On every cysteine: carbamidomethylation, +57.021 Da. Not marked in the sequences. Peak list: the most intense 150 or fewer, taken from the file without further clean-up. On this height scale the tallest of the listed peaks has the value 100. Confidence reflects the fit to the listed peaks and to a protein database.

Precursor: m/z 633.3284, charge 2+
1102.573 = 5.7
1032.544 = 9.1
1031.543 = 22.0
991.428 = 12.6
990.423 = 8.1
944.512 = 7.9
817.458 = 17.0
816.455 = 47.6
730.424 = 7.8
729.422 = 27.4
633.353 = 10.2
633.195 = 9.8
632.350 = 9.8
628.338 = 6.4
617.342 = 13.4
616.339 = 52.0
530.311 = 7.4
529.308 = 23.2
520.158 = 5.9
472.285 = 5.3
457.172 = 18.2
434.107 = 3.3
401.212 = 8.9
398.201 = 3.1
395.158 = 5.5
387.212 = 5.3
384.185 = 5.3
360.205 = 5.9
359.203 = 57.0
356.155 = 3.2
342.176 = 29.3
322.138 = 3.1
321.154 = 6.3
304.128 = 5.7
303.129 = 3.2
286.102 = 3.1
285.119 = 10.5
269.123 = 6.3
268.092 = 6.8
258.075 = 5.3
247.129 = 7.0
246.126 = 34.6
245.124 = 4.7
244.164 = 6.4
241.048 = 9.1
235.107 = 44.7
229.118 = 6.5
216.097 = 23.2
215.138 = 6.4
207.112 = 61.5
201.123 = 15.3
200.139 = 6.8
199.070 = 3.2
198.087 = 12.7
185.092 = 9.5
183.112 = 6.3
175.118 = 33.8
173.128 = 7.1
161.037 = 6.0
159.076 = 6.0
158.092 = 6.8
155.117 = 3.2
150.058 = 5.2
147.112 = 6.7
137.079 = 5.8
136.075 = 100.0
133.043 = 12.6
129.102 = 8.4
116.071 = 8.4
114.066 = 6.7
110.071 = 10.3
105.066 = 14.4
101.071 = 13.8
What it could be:
* YASQSISGIPSR, very high, 99%
Elemental formula: C54H88N16O19
Theoretical neutral mass: 1264.6412 Da
Error: +0.9 ppm
Explained intensity: 70%
Bond coverage: 10 of 11
Precursor neutral mass: 1264.642 Da
Fragment ions:
  101.07 immonium Q
  136.08 immonium Y
  137.08 immonium Y isotope
  158.09 y1-NH3
  159.08 int AS
  173.13 int SI-CO
  175.12 y1
  183.11 int SI-H2O
  185.09 int PS
  198.09 int SQ-H2O
  201.12 int SI
  207.11 a2
  216.10 int SQ
  235.11 b2
  245.12 y2-NH3
  285.12 int SQS-H2O
  303.13 int SQS
  304.13 b3-H2O
  322.14 b3
  342.18 y3-NH3
  359.20 y3
  360.21 y3 isotope
  472.29 y4
  529.31 y5
  530.31 y5 isotope
  616.34 y6
  617.34 y6 isotope
  729.42 y7
  730.42 y7 isotope
  816.46 y8
  817.46 y8 isotope
  944.51 y9
  1031.54 y10
  1032.54 y10 isotope
  1102.57 y11

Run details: This sample is of Rattus norvegicus origin. The sample: method: nanoLC-MS/MS, data-dependent acquisition, label-free. The digesting enzyme was trypsin.